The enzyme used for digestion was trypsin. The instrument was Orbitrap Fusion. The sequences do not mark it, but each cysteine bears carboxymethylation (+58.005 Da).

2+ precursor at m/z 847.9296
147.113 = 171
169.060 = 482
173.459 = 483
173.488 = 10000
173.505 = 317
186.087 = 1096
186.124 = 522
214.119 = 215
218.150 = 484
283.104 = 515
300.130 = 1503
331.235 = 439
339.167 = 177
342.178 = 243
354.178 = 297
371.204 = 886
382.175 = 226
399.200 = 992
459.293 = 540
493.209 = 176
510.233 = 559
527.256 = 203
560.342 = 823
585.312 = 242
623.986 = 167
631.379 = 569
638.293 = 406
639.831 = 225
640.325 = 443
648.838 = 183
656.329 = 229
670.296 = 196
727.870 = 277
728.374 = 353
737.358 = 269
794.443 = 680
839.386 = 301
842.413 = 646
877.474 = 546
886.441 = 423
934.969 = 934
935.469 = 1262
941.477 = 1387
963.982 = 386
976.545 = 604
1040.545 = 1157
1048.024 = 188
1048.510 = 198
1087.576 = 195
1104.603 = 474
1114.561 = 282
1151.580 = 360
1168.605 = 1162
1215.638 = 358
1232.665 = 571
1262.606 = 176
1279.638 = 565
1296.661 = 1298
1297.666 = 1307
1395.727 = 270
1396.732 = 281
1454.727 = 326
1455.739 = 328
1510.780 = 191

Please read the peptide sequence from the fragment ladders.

The precursor sits at m/z 847.9296 with charge 2+, so the neutral mass is 1693.845 Da.

y series from the C-terminal end, starting value H2O + H+ (19.018):
y1 147.113: +128.095 = K
y2 218.150: +71.037 = A
y3 331.235: +113.085 = L/I
y? 459.293: +128.058 = possibly Q, or A + G
y? 560.342: +101.049 = T
y? 631.379: +71.037 = A
y? 794.443: +163.064 = Y
y? 941.477: +147.034 = M(+15.99)
y? 1040.545: +99.068 = V
y? 1168.605: +128.060 = Q
y? 1296.661: +128.056 = Q
y? 1395.727: +99.066 = V
Last y ion to whole peptide (MH+): 299.12 = an unassigned stretch

b series read N-terminus first; origin at a proton (1.007):
b2 186.087: +185.080 = possibly A + N, or G + Q
b3 300.130: +114.043 = N
b4 399.200: +99.070 = V
b5 527.256: +128.056 = Q

So far the sequence reads <185.080>NVQQVM(ox)YAT<128.058>LAK, with masses in place of the unread parts. Each L may be isoleucine.

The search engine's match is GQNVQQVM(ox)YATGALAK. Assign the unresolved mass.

GQ weighs 185.080, for the gap of 185.080.
GA weighs 128.059, for the gap of 128.058.
Its calculated mass is 1693.846 Da, and the precursor gives 1693.845.

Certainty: 99%
Matched peaks: y1 147.113 | b2-NH3 169.060 | b2 186.087 | internal NV-CO 186.124 | internal NV 214.119 | y2 218.150 | b3-NH3 283.104 | b3 300.130 | y3 331.235 | internal QNV 342.178 | a4 371.204 | b4-NH3 382.175 | b4 399.200 | y5 459.293 | b5-NH3 510.233 | b5 527.256 | y6 560.342 | y7 631.379 | b6-NH3 638.293 | y12-H2O++ 639.831 | y12-NH3++ 640.325 | y12++ 648.838 | b7-NH3 737.358 | y8 794.443 | y9-CH4SO 877.474 | y9 941.477 | y10-CH4SO 976.545 | y10 1040.545 | y11-CH4SO 1104.603 | y11-NH3 1151.580 | y11 1168.605 | y12-CH4SO 1232.665 | y12-NH3 1279.638 | y12 1296.661 | y12 iso1 1297.666 | y13 1395.727 | y13 iso1 1396.732